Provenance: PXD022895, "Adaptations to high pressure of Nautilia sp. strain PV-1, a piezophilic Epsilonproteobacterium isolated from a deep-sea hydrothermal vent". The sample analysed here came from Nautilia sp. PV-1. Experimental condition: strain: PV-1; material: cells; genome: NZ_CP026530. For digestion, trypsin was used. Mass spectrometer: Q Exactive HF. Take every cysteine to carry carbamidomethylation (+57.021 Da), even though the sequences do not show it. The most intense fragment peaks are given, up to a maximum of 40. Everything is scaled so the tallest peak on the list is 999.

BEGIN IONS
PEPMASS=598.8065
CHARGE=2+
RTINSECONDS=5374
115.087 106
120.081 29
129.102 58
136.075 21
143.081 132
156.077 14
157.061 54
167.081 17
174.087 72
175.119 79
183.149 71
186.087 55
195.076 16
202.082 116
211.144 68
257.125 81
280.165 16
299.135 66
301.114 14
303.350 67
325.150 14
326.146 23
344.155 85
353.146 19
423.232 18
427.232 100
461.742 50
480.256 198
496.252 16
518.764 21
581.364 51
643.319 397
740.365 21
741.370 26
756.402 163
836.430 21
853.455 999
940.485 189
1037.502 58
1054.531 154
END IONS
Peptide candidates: {"AANSPLYGFTR": "high, 99%"}
Mods: none; Chemical formula: C54H81N15O16; Calculated mass: 1195.5986 Da; Matched intensity: 89%; Bond coverage: 8 of 10; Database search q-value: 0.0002; Observed mass: 1195.598 Da; Order not fixed by the main ion series: F9-T10
Fragment ions: 115.087 = a2, 120.081 = immonium F, 136.075 = immonium Y, 143.081 = b2, 174.087 = internal-NS-CO, 175.119 = y1, 183.149 = internal-PL-CO, 186.087 = internal-AN, 202.082 = internal-NS, 211.144 = internal-PL, 257.125 = b3, 299.135 = internal-NSP, 326.146 = b4-H2O, 344.155 = b4, 423.232 = y3, 427.232 = y7^2, 461.742 = y8-H2O^2, 480.256 = y4, 518.764 = y9-H2O^2, 643.319 = y5, 756.402 = y6, 836.430 = y7-NH3, 853.455 = y7, 940.485 = y8, 1037.502 = y9-NH3, 1054.531 = y9